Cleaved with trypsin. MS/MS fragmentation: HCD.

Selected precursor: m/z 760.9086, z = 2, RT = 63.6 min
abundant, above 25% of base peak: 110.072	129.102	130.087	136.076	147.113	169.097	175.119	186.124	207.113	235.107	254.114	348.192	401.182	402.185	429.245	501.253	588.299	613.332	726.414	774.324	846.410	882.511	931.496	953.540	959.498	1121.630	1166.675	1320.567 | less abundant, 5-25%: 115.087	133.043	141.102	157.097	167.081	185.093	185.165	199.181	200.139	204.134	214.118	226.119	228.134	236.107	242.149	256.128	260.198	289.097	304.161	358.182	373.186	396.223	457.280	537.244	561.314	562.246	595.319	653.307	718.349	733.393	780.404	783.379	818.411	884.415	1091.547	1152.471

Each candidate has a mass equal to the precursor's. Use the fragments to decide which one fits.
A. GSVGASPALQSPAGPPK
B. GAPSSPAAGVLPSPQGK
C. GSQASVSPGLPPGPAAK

B = GAPSSPAAGVLPSPQGK. For the b and y ions, the match counts are 1 for A, 10 for B and 1 for C.

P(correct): 99%
Ion assignments: y1-H2O at 129.102 | y1-NH3 at 130.087 | y1 at 147.113 | y2-H2O at 186.124 | y2 at 204.134 | b3 at 226.119 | int AGV at 228.134 | int APS at 256.128 | int PAAGV at 396.223 | y4 at 429.245 | y12++ at 561.314 | y6-H2O at 595.319 | y6 at 613.332 | y7 at 726.414 | y9 at 882.511 | y10 at 953.540 | y12 at 1121.630